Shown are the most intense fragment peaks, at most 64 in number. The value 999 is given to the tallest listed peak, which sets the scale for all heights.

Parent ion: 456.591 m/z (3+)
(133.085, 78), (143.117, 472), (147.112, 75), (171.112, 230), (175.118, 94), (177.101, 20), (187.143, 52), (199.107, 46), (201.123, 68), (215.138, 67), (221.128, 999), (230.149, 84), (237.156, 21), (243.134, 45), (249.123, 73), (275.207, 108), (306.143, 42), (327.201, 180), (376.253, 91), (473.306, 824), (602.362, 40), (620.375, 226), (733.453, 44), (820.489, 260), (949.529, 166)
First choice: TFGLESLFPTKK
Match confidence: very high
Modified residues: none
Backbone bonds with an ion: 10 of 11
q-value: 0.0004
Neutral mass: 1366.751 Da
Labelled peaks:
(133.085, 78) <none>, (143.117, 472) <internal GL-CO>, (147.112, 75) <y1>, (171.112, 230) <internal GL>, (175.118, 94) <none>, (177.101, 20) <none>, (187.143, 52) <none>, (199.107, 46) <internal PT>, (201.123, 68) <internal SL>, (215.138, 67) <internal LE-CO>, (221.128, 999) <a2>, (230.149, 84) <internal TK>, (237.156, 21) <y4++>, (243.134, 45) <internal LE>, (249.123, 73) <b2>, (275.207, 108) <y2>, (306.143, 42) <b3>, (327.201, 180) <internal PTK>, (376.253, 91) <y3>, (473.306, 824) <y4>, (602.362, 40) <y5-H2O>, (620.375, 226) <y5>, (733.453, 44) <y6>, (820.489, 260) <y7>, (949.529, 166) <y8>

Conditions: Sample details: organism: Homo sapiens (ancient); material: dental calculus; extract: demineralized, SP3 protein extraction. Protein cleavage by trypsin. The measurements were made on Q Exactive.